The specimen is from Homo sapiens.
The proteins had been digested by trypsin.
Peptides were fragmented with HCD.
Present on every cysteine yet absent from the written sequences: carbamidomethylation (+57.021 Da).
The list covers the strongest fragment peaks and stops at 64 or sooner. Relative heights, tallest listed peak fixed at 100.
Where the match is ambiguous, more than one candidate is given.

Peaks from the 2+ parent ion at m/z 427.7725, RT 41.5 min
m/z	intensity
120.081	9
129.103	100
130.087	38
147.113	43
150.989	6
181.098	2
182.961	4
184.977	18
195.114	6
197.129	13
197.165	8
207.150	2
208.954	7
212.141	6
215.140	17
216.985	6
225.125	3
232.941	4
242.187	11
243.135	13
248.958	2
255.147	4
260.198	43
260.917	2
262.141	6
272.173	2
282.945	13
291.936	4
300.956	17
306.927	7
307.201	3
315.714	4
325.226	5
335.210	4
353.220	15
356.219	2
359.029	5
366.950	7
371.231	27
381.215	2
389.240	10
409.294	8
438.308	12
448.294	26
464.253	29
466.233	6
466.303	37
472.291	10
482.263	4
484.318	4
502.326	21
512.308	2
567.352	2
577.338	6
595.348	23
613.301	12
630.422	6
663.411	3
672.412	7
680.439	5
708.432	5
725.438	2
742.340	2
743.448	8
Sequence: (pyro)-QLKIELK
Certainty: 0.99
Also possible: none found
PTMs: cyclisation to pyroglutamate on the N-terminus
Formula: C40H71N9O11
Monoisotopic mass: 853.5273 Da
Precursor error: +3.7 ppm
Backbone bonds with an ion: 5 of 6
Order not fixed by the main ion series: Q1-L2
Annotated peaks:
147.113  y1 +K
260.198  y2 +L
389.240  y3 +E
502.326  y4 +I
630.422  y5 +K
315.714  y5(2+)
225.125  b2 +(pyro)-QL
353.220  b3 +K
466.303  b4 +I
595.348  b5 +E
708.432  b6 +L
129.103  y1-18
130.087  y1-17
242.187  y2-18
371.231  y3-18
484.318  y4-18
307.201  y5-17(2+)
335.210  b3-18
448.294  b4-18
577.338  b5-18
197.129  a2
325.226  a3
438.308  a4
567.352  a5
680.439  a6
215.140  int(IE-28)
243.135  int(IE)
356.219  int(IEL)